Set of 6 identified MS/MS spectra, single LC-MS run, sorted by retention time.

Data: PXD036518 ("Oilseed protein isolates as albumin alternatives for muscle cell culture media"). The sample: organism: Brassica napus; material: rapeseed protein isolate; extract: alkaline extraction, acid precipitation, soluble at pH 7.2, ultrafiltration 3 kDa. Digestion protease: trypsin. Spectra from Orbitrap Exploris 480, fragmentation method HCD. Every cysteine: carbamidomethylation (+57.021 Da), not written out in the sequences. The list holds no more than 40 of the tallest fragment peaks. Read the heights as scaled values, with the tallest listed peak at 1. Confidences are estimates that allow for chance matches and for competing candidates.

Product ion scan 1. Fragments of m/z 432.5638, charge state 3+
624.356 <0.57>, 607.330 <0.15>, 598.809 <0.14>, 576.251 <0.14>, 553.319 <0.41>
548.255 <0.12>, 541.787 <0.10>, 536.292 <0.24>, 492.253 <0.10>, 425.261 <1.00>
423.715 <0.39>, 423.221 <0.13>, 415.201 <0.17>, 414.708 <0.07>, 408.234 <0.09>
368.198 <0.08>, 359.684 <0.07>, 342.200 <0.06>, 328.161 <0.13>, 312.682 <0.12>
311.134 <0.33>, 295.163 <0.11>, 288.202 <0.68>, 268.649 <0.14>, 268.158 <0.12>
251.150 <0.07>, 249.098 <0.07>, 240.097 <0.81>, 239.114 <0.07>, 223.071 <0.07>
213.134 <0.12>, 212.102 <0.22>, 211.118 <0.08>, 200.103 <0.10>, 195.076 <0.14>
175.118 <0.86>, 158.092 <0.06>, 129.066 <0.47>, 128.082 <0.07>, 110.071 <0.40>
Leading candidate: VNVANDRPSAPR
How sure: 90%
Formula: C53H90N20O18
Bond coverage: 5 of 11
Residues the ladder does not order: A4-D6, R7-P11
Ion assignments:
624.356 <0.57> "?", 607.330 <0.15> "?", 598.809 <0.14> "y11(2+)", 576.251 <0.14> "?", 553.319 <0.41> "?"
548.255 <0.12> "?", 541.787 <0.10> "y10(2+)", 536.292 <0.24> "?", 492.253 <0.10> "y9(2+)", 425.261 <1.00> "?"
423.715 <0.39> "?", 423.221 <0.13> "?", 415.201 <0.17> "?", 414.708 <0.07> "?", 408.234 <0.09> "?"
368.198 <0.08> "?", 359.684 <0.07> "?", 342.200 <0.06> "y6(2+)", 328.161 <0.13> "?", 312.682 <0.12> "?"
311.134 <0.33> "?", 295.163 <0.11> "?", 288.202 <0.68> "?", 268.649 <0.14> "?", 268.158 <0.12> "?"
251.150 <0.07> "?", 249.098 <0.07> "?", 240.097 <0.81> "?", 239.114 <0.07> "?", 223.071 <0.07> "?"
213.134 <0.12> "?", 212.102 <0.22> "?", 211.118 <0.08> "?", 200.103 <0.10> "?", 195.076 <0.14> "?"
175.118 <0.86> "y1", 158.092 <0.06> "y1-17", 129.066 <0.47> "?", 128.082 <0.07> "?", 110.071 <0.40> "?"

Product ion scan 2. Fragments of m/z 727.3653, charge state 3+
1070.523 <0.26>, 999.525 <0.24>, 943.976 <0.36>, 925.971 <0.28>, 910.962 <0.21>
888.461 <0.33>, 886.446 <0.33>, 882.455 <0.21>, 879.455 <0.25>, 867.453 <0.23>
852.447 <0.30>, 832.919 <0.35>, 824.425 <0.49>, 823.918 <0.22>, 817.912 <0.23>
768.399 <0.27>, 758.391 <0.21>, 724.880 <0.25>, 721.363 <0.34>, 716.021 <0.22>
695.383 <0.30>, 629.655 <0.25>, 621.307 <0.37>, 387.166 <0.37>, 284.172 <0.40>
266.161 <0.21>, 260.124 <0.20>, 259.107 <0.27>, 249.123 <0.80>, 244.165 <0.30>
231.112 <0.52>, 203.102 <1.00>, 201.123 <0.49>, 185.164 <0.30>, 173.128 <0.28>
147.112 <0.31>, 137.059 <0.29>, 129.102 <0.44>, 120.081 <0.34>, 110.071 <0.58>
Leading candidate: EFQQAQHLKACQQWLHK
How sure: 90%
Formula: C97H146N30O26S
Bond coverage: 6 of 16
Residues the ladder does not order: E1-Q3, A5-Q6, H7-K9, A10-L15
Ion assignments:
1070.523 <0.26> "y8", 999.525 <0.24> "?", 943.976 <0.36> "y15-17(2+)", 925.971 <0.28> "?", 910.962 <0.21> "?"
888.461 <0.33> "y14(2+)", 886.446 <0.33> "?", 882.455 <0.21> "?", 879.455 <0.25> "?", 867.453 <0.23> "?"
852.447 <0.30> "?", 832.919 <0.35> "?", 824.425 <0.49> "y13(2+)", 823.918 <0.22> "?", 817.912 <0.23> "?"
768.399 <0.27> "?", 758.391 <0.21> "?", 724.880 <0.25> "y11(2+)", 721.363 <0.34> "p-18(3+)", 716.021 <0.22> "?"
695.383 <0.30> "?", 629.655 <0.25> "?", 621.307 <0.37> "?", 387.166 <0.37> "b3-18", 284.172 <0.40> "y2"
266.161 <0.21> "y2-18", 260.124 <0.20> "?", 259.107 <0.27> "b2-18", 249.123 <0.80> "a2", 244.165 <0.30> "?"
231.112 <0.52> "?", 203.102 <1.00> "?", 201.123 <0.49> "?", 185.164 <0.30> "?", 173.128 <0.28> "?"
147.112 <0.31> "y1", 137.059 <0.29> "?", 129.102 <0.44> "y1-18", 120.081 <0.34> "immonium F", 110.071 <0.58> "immonium H"

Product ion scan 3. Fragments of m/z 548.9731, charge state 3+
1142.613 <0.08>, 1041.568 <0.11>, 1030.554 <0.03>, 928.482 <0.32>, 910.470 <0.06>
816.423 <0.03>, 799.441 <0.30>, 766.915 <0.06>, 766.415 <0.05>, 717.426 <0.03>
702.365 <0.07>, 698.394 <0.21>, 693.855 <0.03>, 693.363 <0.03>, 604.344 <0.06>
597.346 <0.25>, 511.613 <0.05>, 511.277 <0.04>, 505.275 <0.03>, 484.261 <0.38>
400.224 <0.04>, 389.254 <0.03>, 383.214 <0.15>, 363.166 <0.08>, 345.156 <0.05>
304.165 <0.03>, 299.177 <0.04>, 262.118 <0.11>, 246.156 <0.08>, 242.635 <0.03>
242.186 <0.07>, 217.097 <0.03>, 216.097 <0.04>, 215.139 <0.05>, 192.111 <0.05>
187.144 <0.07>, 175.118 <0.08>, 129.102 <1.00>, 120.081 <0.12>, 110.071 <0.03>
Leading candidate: IKFNTLETTLTHAR
How sure: 99%
Formula: C73H121N21O22
Bond coverage: 13 of 13
Residues the ladder does not order: none
Ion assignments:
1142.613 <0.08> "y10", 1041.568 <0.11> "y9", 1030.554 <0.03> "b9-18", 928.482 <0.32> "y8", 910.470 <0.06> "y8-18"
816.423 <0.03> "?", 799.441 <0.30> "y7", 766.915 <0.06> "y13(2+) isotope", 766.415 <0.05> "y13(2+)", 717.426 <0.03> "b6"
702.365 <0.07> "y12(2+)", 698.394 <0.21> "y6", 693.855 <0.03> "y12-17(2+)", 693.363 <0.03> "y12-18(2+)", 604.344 <0.06> "b5"
597.346 <0.25> "y5", 511.613 <0.05> "y13(3+) isotope", 511.277 <0.04> "y13(3+)", 505.275 <0.03> "?", 484.261 <0.38> "y4"
400.224 <0.04> "y7(2+)", 389.254 <0.03> "b3", 383.214 <0.15> "y3", 363.166 <0.08> "int. FNT", 345.156 <0.05> "int. FNT-18"
304.165 <0.03> "?", 299.177 <0.04> "y5(2+)", 262.118 <0.11> "int. FN", 246.156 <0.08> "y2", 242.635 <0.03> "y4(2+)"
242.186 <0.07> "b2", 217.097 <0.03> "?", 216.097 <0.04> "int. NT", 215.139 <0.05> "int. TL", 192.111 <0.05> "y3(2+)"
187.144 <0.07> "int. TL-28", 175.118 <0.08> "y1", 129.102 <1.00> "?", 120.081 <0.12> "immonium F", 110.071 <0.03> "immonium H"

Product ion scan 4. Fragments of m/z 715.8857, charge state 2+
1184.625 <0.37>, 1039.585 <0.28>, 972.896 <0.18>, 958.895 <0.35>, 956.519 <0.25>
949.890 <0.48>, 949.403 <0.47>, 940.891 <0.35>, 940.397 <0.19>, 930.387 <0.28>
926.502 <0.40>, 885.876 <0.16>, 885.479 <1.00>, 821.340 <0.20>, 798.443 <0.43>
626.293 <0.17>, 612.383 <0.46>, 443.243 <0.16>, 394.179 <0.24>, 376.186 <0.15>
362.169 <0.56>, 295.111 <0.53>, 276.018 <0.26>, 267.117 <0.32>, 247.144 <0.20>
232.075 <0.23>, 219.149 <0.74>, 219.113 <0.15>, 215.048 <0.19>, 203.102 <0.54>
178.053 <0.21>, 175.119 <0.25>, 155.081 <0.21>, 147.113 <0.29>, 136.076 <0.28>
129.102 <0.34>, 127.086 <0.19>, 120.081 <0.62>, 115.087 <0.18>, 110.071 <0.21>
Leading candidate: VFDLAPHEYVLK
How sure: 90%
Formula: C69H103N15O18
Bond coverage: 5 of 11
Residues the ladder does not order: V1-F2, P6-L11
Ion assignments:
1184.625 <0.37> "y10", 1039.585 <0.28> "?", 972.896 <0.18> "?", 958.895 <0.35> "?", 956.519 <0.25> "y8"
949.890 <0.48> "?", 949.403 <0.47> "?", 940.891 <0.35> "?", 940.397 <0.19> "?", 930.387 <0.28> "?"
926.502 <0.40> "?", 885.876 <0.16> "?", 885.479 <1.00> "y7", 821.340 <0.20> "?", 798.443 <0.43> "?"
626.293 <0.17> "int. PHEYV", 612.383 <0.46> "?", 443.243 <0.16> "y7(2+)", 394.179 <0.24> "?", 376.186 <0.15> "int. FDL"
362.169 <0.56> "b3", 295.111 <0.53> "?", 276.018 <0.26> "?", 267.117 <0.32> "?", 247.144 <0.20> "b2"
232.075 <0.23> "?", 219.149 <0.74> "a2", 219.113 <0.15> "?", 215.048 <0.19> "?", 203.102 <0.54> "?"
178.053 <0.21> "?", 175.119 <0.25> "?", 155.081 <0.21> "?", 147.113 <0.29> "y1", 136.076 <0.28> "immonium Y"
129.102 <0.34> "y1-18", 127.086 <0.19> "?", 120.081 <0.62> "immonium F", 115.087 <0.18> "?", 110.071 <0.21> "immonium H"

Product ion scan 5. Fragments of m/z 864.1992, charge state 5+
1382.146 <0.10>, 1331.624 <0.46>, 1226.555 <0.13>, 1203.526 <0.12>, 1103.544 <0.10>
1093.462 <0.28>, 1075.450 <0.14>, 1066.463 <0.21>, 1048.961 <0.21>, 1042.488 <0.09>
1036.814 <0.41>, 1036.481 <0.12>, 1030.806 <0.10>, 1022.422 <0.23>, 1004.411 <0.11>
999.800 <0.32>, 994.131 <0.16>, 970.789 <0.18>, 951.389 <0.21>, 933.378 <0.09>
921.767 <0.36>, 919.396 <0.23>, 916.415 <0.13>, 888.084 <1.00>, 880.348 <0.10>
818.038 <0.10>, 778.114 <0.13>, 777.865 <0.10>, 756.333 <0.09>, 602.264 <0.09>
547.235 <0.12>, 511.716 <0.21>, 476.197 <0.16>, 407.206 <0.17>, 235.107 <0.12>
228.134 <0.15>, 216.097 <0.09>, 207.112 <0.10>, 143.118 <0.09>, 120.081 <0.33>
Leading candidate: MGTSMVDSAAAAVQSFTPINQIHQHLCAFHFYAYDMTR
How sure: 90%
Formula: C190H282N52O56S4
Bond coverage: 16 of 37
Residues the ladder does not order: M1-A9, P18-I19, N20-I22, H23-F29, A33-D35, M36-R38
Ion assignments:
1382.146 <0.10> "y22(2+)", 1331.624 <0.46> "y21(2+)", 1226.555 <0.13> "y19(2+)", 1203.526 <0.12> "y9", 1103.544 <0.10> "?"
1093.462 <0.28> "b12", 1075.450 <0.14> "b12-18", 1066.463 <0.21> "y8", 1048.961 <0.21> "y16(2+)", 1042.488 <0.09> "y25(3+)"
1036.814 <0.41> "?", 1036.481 <0.12> "?", 1030.806 <0.10> "?", 1022.422 <0.23> "b11", 1004.411 <0.11> "b11-18"
999.800 <0.32> "y24(3+)", 994.131 <0.16> "?", 970.789 <0.18> "y23(3+)", 951.389 <0.21> "b10", 933.378 <0.09> "b10-18"
921.767 <0.36> "y22(3+)", 919.396 <0.23> "y7", 916.415 <0.13> "?", 888.084 <1.00> "y21(3+)", 880.348 <0.10> "b9"
818.038 <0.10> "y19(3+)", 778.114 <0.13> "?", 777.865 <0.10> "?", 756.333 <0.09> "y6", 602.264 <0.09> "y9(2+)"
547.235 <0.12> "?", 511.716 <0.21> "?", 476.197 <0.16> "?", 407.206 <0.17> "y3", 235.107 <0.12> "int. SF"
228.134 <0.15> "int. VQ", 216.097 <0.09> "int. QS", 207.112 <0.10> "int. SF-28", 143.118 <0.09> "?", 120.081 <0.33> "immonium F"

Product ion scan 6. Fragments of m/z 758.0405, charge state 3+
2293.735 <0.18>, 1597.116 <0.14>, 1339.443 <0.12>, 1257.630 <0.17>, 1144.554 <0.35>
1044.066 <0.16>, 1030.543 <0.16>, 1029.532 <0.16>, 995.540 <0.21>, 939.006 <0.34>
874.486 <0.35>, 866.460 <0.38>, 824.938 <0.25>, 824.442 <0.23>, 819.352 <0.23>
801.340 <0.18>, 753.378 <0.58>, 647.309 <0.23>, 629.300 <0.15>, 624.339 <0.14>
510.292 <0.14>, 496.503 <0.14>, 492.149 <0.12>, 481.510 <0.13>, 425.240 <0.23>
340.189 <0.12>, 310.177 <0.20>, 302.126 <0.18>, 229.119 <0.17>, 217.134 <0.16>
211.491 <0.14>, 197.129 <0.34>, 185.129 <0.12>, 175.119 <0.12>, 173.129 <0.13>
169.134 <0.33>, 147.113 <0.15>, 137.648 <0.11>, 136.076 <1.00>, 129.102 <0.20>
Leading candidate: GDPFTETAPVLDYLENSLYK
How sure: 99%
Formula: C104H154N22O35
Bond coverage: 10 of 19
Residues the ladder does not order: G1-A8, P9-V10, S17-L18
Ion assignments:
2293.735 <0.18> "?", 1597.116 <0.14> "?", 1339.443 <0.12> "?", 1257.630 <0.17> "y10", 1144.554 <0.35> "y9"
1044.066 <0.16> "?", 1030.543 <0.16> "y8 isotope", 1029.532 <0.16> "y8", 995.540 <0.21> "?", 939.006 <0.34> "?"
874.486 <0.35> "?", 866.460 <0.38> "y7", 824.938 <0.25> "?", 824.442 <0.23> "?", 819.352 <0.23> "b8"
801.340 <0.18> "b8-18", 753.378 <0.58> "y6", 647.309 <0.23> "?", 629.300 <0.15> "?", 624.339 <0.14> "y5"
510.292 <0.14> "y4", 496.503 <0.14> "?", 492.149 <0.12> "?", 481.510 <0.13> "?", 425.240 <0.23> "int. PVLD"
340.189 <0.12> "?", 310.177 <0.20> "y2", 302.126 <0.18> "?", 229.119 <0.17> "int. LD", 217.134 <0.16> "?"
211.491 <0.14> "?", 197.129 <0.34> "int. PV", 185.129 <0.12> "?", 175.119 <0.12> "?", 173.129 <0.13> "?"
169.134 <0.33> "int. PV-28", 147.113 <0.15> "y1", 137.648 <0.11> "?", 136.076 <1.00> "immonium Y", 129.102 <0.20> "y1-18"